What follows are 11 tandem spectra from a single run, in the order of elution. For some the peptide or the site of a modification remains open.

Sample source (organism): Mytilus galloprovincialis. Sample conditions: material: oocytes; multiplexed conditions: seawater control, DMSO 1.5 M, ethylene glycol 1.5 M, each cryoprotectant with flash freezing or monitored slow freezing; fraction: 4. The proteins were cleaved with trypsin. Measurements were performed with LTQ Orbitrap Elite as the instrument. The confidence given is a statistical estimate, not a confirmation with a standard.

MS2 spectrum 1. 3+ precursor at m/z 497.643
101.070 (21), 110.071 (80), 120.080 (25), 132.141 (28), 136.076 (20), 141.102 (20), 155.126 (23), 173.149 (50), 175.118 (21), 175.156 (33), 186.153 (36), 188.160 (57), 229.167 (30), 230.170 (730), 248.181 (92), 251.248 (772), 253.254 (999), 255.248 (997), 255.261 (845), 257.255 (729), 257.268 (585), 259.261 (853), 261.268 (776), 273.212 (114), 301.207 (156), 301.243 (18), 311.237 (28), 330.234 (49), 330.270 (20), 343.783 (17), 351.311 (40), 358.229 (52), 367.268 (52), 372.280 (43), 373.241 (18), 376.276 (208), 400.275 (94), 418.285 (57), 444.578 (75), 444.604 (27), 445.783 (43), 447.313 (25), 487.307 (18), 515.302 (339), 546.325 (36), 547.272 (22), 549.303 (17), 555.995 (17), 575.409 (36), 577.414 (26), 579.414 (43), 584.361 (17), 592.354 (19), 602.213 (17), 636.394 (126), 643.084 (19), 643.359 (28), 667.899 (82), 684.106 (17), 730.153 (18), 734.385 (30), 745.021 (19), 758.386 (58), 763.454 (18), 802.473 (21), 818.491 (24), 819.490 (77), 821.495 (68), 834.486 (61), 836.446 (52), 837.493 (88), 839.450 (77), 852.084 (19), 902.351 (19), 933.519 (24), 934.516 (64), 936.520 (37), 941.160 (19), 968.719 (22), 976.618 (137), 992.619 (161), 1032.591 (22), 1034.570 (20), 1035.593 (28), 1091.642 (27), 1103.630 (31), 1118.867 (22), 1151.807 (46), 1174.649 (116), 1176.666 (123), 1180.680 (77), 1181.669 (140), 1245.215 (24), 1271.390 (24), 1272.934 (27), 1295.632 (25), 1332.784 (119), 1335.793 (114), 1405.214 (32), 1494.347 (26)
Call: [TMT6plex]-AVN[Deamidated]QDK[TMT6plex]K[TMT6plex], 75%
Peak annotations:
376.28 y1
367.27 y2²⁺
976.62 y4
1091.64 y5
546.33 y5²⁺
301.21 b1
400.28 b2
515.30 b3
643.36 b4
758.39 b5
273.21 a1
372.28 a2
487.31 a3
101.07 Q immonium
230.17 tag ion

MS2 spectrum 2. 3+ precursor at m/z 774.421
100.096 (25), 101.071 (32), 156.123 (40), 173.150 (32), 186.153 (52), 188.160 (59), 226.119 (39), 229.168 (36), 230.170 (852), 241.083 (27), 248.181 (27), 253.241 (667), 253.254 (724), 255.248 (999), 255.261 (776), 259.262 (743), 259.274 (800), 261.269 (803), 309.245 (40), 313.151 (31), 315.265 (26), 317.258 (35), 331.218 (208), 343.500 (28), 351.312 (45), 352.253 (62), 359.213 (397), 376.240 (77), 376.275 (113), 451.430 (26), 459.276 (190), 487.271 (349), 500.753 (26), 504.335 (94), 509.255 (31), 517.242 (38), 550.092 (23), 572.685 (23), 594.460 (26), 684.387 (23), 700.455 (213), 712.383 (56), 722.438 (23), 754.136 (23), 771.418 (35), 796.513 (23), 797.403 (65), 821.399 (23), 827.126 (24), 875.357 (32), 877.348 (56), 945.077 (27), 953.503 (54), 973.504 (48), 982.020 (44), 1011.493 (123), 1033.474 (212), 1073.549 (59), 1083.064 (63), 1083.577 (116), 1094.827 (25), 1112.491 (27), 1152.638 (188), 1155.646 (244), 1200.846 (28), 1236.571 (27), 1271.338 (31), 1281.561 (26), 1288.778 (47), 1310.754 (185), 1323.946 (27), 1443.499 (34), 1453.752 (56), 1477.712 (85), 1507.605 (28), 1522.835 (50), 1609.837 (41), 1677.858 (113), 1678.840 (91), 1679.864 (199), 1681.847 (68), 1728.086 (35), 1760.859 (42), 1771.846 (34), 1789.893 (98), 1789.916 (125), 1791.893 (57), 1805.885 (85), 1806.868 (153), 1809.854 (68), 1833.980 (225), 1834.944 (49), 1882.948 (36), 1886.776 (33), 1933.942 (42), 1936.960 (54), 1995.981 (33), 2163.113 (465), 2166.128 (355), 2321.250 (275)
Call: [TMT6plex]-EQPQSPDAC[Carbamidomethyl]K[TMT6plex]PVQK[TMT6plex], carrying a sodium ion in place of a proton (+21.982 Da) at an undetermined site, 40%
Peak annotations:
376.28 y1
504.34 y2
700.46 y4
1288.78 y7
1522.84 y9
982.02 y13²⁺
359.21 b1
487.27 b2
712.38 b4
1033.47 b7
973.50 b13²⁺
331.22 a1
459.28 a2
684.39 a4
2321.25 precursor
101.07 Q immonium
230.17 tag ion

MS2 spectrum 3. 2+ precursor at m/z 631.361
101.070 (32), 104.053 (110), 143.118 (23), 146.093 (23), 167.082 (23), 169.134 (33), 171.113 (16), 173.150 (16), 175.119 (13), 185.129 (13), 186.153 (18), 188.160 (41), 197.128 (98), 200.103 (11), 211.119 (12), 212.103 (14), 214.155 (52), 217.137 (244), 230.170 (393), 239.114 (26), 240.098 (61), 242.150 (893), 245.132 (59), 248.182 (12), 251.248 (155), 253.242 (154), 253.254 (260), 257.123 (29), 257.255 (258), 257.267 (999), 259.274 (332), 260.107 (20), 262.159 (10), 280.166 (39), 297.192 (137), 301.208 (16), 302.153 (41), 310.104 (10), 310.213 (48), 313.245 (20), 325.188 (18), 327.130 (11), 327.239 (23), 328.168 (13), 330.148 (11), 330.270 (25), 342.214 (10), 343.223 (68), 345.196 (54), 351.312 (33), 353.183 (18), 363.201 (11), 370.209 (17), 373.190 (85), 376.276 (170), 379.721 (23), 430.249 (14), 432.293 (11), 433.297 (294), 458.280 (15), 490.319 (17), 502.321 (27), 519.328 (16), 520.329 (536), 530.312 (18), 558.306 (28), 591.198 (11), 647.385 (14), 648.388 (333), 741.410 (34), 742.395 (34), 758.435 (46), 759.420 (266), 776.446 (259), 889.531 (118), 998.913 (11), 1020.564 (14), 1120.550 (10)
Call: AGLMIQQSGK[TMT6plex], 99%
Molecular formula: C51[13C]4H97N14[15N]O16S; Residues the ladder does not order: A1-L3
Peak annotations:
376.28 y1
433.30 y2
520.33 y3
648.39 y4
776.45 y5
889.53 y6
1020.56 y7
242.15 b3
373.19 b4
742.40 b7
502.32 y3-H2O
758.44 y5-H2O
759.42 y5-NH3
379.72 y5-H2O²⁺
101.07 a2
214.16 a3
345.20 a4
143.12 internal GL-CO
171.11 internal GL
217.14 internal LM-CO
245.13 internal LM
257.12 internal QQ
302.15 internal GLM
370.21 internal IQQ
104.05 M immonium
230.17 tag ion

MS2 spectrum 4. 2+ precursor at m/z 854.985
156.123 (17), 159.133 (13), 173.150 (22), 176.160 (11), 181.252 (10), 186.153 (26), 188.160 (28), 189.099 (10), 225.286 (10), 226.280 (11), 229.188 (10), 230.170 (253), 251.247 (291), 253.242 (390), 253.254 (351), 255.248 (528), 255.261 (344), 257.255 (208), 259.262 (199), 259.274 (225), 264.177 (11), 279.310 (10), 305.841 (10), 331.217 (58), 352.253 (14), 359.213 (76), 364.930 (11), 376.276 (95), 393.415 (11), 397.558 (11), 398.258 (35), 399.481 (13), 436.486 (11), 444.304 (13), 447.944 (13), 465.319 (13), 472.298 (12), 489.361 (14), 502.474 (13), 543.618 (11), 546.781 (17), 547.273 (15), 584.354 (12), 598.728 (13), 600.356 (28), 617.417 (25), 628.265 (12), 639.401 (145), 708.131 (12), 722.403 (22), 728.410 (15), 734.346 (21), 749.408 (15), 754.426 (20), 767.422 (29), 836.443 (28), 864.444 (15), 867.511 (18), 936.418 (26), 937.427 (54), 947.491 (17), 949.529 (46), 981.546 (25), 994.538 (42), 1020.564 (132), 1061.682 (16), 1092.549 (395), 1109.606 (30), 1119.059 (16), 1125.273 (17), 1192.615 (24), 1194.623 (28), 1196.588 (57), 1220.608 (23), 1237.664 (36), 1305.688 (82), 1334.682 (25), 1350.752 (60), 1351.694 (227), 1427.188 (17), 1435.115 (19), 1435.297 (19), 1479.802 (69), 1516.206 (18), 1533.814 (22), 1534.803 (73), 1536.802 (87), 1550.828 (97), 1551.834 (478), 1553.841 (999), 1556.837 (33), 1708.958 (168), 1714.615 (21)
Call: [TMT6plex]-EIQQNLDQIK[TMT6plex] with a sodium ion in place of a proton (+21.982 Da) (unlocalised), 40%
Peak annotations:
376.28 y1
489.36 y2
617.42 y3
754.43 y4
867.51 y5
981.55 y6
1109.61 y7
1237.66 y8
1350.75 y9
359.21 b1
472.30 b2
600.36 b3
728.41 b4
1092.55 b7
1220.61 b8
331.22 a1
444.30 a2
1192.62 a8
1708.96 precursor
230.17 tag ion

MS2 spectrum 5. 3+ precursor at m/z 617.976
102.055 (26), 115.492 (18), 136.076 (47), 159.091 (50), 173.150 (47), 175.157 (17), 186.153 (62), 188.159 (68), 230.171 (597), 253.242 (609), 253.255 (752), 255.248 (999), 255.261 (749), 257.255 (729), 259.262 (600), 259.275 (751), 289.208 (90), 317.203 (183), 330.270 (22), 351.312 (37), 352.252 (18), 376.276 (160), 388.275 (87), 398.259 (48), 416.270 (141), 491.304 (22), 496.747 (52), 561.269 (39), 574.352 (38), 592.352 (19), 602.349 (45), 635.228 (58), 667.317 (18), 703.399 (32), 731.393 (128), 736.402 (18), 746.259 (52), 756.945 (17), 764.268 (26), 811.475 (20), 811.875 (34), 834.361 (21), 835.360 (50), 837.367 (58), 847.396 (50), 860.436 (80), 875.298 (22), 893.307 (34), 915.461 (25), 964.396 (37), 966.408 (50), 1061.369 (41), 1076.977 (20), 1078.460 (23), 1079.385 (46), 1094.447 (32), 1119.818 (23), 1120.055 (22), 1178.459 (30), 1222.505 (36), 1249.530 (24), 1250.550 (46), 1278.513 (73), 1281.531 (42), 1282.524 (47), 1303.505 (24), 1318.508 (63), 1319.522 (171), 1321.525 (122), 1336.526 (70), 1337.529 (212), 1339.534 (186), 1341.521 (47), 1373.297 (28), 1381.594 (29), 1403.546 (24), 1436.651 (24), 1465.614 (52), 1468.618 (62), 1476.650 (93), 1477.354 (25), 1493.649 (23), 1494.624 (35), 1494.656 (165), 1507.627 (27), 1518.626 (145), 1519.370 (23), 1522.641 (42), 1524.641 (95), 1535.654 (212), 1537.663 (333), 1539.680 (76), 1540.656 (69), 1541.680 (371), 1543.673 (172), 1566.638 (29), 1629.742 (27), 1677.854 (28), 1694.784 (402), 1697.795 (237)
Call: none found

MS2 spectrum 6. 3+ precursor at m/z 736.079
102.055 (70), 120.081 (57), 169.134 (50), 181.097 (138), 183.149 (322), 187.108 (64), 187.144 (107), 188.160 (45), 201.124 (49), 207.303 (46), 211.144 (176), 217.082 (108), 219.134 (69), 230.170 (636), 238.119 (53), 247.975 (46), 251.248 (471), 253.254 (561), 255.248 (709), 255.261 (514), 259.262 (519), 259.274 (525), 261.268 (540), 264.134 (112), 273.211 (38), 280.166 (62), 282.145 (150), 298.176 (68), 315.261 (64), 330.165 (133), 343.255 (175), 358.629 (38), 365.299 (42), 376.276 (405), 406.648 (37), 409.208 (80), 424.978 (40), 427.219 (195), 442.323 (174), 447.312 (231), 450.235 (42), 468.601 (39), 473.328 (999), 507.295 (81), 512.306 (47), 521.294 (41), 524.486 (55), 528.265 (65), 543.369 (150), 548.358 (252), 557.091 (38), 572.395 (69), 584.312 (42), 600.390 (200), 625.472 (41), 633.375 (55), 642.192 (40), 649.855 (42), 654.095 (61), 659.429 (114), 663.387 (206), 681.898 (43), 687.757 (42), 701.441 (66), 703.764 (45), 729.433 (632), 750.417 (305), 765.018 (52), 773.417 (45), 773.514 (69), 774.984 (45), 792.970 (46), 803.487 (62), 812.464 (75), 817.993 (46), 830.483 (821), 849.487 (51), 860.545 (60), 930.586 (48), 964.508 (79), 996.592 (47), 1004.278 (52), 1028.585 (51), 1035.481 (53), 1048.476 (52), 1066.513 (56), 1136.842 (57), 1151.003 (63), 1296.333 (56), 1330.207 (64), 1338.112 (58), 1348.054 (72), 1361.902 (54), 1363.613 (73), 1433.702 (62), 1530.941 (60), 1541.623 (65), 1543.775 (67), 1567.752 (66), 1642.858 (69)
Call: [TMT6plex]-IVTGETPTTIDVSN[Deamidated]TAK[TMT6plex], 99%
Molecular formula: C90[13C]8H166N20[15N]2O34; Residues the ladder does not order: P7-T8, T9-I10
Peak annotations:
376.28 y1
447.31 y2
548.36 y3
663.39 y4
750.42 y5
849.49 y6
964.51 y7
343.26 b1
442.32 b2
543.37 b3
600.39 b4
729.43 b5
830.48 b6
1028.59 b8
812.46 b6-H2O
315.26 a1
572.40 a4
701.44 a5
330.17 internal TID
528.27 internal PTTID
102.06 E immonium
230.17 tag ion

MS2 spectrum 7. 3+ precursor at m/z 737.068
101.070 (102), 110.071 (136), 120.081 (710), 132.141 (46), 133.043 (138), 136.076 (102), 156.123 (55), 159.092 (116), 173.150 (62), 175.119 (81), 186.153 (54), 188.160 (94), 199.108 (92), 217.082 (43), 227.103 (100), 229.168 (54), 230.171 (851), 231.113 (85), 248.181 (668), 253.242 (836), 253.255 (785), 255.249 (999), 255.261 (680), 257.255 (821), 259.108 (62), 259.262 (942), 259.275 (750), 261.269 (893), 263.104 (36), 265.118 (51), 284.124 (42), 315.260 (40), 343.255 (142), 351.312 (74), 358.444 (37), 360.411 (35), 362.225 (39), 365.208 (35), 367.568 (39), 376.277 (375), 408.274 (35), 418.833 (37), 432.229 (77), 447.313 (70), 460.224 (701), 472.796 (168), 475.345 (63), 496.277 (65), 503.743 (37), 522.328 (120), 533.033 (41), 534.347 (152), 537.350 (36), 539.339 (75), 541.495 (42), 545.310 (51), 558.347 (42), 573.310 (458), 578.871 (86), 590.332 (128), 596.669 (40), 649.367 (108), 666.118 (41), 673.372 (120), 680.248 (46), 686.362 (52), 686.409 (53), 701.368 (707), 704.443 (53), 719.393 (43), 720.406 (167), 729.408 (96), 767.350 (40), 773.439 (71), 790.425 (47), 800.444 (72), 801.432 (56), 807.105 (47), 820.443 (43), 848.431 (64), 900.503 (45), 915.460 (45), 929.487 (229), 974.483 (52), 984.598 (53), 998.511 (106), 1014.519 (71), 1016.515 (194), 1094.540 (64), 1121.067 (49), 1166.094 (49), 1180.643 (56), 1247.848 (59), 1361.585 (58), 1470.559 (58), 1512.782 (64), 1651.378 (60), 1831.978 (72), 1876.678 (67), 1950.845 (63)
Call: [TMT6plex]-ISQNGAESFINVAN[Deamidated]SAK[TMT6plex], 75%
Peak annotations:
376.28 y1
447.31 y2
534.35 y3
649.37 y4
720.41 y5
343.26 b1
558.35 b3
729.41 b5
800.44 b6
929.49 b7
1016.52 b8
998.51 b8-H2O
315.26 a1
101.07 Q immonium
120.08 F immonium
230.17 tag ion

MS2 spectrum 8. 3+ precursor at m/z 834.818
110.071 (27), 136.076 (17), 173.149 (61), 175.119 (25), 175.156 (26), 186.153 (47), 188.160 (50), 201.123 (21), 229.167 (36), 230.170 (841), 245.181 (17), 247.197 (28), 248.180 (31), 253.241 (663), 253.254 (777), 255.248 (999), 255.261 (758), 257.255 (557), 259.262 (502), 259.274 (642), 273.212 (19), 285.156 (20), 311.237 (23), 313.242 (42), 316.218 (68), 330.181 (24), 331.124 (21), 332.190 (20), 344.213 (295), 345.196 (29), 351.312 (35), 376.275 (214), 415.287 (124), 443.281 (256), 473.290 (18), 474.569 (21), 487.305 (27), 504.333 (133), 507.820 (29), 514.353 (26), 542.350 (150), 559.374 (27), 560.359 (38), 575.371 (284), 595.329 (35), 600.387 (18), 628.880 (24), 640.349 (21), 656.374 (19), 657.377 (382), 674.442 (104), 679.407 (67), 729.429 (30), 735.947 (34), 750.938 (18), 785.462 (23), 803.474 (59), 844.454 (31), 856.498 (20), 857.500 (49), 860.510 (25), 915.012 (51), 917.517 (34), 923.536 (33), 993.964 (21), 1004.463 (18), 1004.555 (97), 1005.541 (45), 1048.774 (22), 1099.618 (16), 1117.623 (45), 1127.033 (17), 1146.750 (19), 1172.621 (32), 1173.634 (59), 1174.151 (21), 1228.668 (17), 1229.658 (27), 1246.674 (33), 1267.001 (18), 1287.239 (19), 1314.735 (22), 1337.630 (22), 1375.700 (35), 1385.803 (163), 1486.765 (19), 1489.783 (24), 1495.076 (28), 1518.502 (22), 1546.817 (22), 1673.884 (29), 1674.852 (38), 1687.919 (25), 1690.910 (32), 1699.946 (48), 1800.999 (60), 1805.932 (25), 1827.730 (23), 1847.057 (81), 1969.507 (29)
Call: [TMT6plex]-NVVN[Deamidated]K[TMT6plex]LEEISNEVAQK[TMT6plex], 99%
Molecular formula: C101[13C]12H191N24[15N]3O35; Residues the ladder does not order: L6-E7
Peak annotations:
376.28 y1
504.33 y2
575.37 y3
674.44 y4
803.47 y5
917.52 y6
1004.56 y7
1117.62 y8
1246.67 y9
923.54 y12²⁺
344.21 b1
443.28 b2
542.35 b3
657.38 b4
507.82 b5²⁺
628.88 b7²⁺
1385.80 b8
1699.95 b11
915.01 b12²⁺
487.31 y2-NH3
785.46 y5-H2O
1099.62 y8-H2O
1228.67 y9-H2O
1229.66 y9-NH3
640.35 b4-NH3
316.22 a1
415.29 a2
514.35 a3
331.12 internal SNE
600.39 internal K[TMT6plex]LE
729.43 internal K[TMT6plex]LEE
230.17 tag ion

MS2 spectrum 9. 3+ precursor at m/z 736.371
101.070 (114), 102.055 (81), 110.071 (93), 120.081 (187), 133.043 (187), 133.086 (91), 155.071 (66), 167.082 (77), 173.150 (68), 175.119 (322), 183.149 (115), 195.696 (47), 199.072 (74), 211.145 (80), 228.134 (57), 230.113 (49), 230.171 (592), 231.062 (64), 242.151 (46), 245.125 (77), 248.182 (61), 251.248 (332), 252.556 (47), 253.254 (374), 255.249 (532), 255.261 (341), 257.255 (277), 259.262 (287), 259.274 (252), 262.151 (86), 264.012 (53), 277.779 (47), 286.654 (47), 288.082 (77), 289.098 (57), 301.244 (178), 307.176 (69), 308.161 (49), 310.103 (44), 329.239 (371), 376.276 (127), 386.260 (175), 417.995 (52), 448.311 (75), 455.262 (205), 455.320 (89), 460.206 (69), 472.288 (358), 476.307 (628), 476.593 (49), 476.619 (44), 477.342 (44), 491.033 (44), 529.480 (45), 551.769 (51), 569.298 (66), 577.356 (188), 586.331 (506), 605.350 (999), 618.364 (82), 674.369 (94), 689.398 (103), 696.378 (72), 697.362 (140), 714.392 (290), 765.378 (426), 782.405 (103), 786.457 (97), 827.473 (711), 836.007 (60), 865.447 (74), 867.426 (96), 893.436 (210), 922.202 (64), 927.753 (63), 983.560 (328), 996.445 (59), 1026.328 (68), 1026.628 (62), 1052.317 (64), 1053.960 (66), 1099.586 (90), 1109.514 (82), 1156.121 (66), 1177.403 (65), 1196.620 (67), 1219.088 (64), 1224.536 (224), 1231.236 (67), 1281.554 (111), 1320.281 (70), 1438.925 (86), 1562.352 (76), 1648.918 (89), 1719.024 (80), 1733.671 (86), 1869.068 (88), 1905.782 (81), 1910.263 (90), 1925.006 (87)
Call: [TMT6plex]-VFEC[Carbamidomethyl]QTDN[Deamidated]GVLQNPLSR, 90%
Molecular formula: C91[13C]4H152N25[15N]O32S; Residues the ladder does not order: T6-D7, P14-L15
Peak annotations:
175.12 y1
262.15 y2
472.29 y4
586.33 y5
714.39 y6
827.47 y7
983.56 y9
329.24 b1
476.31 b2
605.35 b3
765.38 b4
893.44 b5
1109.51 b7
1224.54 b8
1281.55 b9
245.13 y2-NH3
455.26 y4-NH3
228.13 y4-NH3²⁺
569.30 y5-NH3
696.38 y6-H2O
697.36 y6-NH3
301.24 a1
448.31 a2
577.36 a3
865.45 a5
183.15 internal PL-CO
211.15 internal PL
230.11 internal QT
231.06 internal DN[Deamidated]
242.15 internal LQ
288.08 internal DN[Deamidated]G
289.10 internal C[Carbamidomethyl]Q
101.07 Q immonium
102.06 E immonium
120.08 F immonium
133.04 C(cam) immonium
230.17 tag ion

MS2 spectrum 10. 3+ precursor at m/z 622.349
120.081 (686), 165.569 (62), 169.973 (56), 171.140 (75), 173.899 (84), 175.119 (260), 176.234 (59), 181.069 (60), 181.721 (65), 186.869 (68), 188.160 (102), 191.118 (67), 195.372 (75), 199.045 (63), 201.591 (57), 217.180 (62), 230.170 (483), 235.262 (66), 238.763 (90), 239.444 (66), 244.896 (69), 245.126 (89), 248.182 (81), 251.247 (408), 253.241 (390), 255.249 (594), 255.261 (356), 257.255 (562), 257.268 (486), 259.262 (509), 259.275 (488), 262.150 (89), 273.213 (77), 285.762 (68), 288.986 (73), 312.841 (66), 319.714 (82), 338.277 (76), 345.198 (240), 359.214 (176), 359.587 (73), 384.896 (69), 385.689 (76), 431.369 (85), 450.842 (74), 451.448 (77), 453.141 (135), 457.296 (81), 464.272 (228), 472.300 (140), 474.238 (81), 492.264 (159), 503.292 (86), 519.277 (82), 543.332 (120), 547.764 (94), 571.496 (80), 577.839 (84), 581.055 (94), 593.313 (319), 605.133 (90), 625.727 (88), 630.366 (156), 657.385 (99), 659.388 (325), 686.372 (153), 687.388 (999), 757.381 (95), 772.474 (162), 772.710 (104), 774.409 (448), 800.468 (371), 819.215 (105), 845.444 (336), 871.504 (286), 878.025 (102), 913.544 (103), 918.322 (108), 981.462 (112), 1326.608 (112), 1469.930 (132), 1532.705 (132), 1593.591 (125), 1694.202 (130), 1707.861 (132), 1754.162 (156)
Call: [TMT6plex]-ELASGLAFAN[Deamidated]GVQISR selected as M+2, 90%
Molecular formula: C79[13C]4H136N21[15N]O26; Residues the ladder does not order: G11-V12, Q13-I14
Peak annotations:
175.12 y1
262.15 y2
503.29 y4
659.39 y6
774.41 y7
845.44 y8
359.21 b1
472.30 b2
543.33 b3
630.37 b4
687.39 b5
800.47 b6
871.50 b7
245.13 y2-NH3
757.38 y7-NH3
772.47 a6
120.08 F immonium
230.17 tag ion

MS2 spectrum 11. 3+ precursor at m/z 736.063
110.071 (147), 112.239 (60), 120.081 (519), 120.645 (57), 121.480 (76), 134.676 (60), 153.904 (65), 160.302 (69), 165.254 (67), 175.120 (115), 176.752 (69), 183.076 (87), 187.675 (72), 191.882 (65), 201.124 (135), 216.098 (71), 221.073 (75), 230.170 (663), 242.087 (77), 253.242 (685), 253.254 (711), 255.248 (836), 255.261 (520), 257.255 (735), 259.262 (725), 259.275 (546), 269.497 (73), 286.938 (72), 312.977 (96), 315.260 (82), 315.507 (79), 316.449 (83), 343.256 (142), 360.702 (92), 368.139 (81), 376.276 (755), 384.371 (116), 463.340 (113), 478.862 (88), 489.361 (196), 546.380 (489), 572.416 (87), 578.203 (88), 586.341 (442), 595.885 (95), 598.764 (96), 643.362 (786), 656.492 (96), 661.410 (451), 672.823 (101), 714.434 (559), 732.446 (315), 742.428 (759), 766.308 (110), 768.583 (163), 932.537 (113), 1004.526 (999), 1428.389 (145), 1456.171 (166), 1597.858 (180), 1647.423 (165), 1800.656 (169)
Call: [TMT6plex]-IQDGVFDINNEAN[Deamidated]GIK[TMT6plex], 90%
Molecular formula: C91[13C]8H158N22[15N]2O32; Residues the ladder does not order: Q2-D3, F6-D7, I8-E11
Peak annotations:
376.28 y1
489.36 y2
546.38 y3
661.41 y4
732.45 y5
343.26 b1
586.34 b3
643.36 b4
742.43 b5
1004.53 b7
315.26 a1
714.43 a5
120.08 F immonium
230.17 tag ion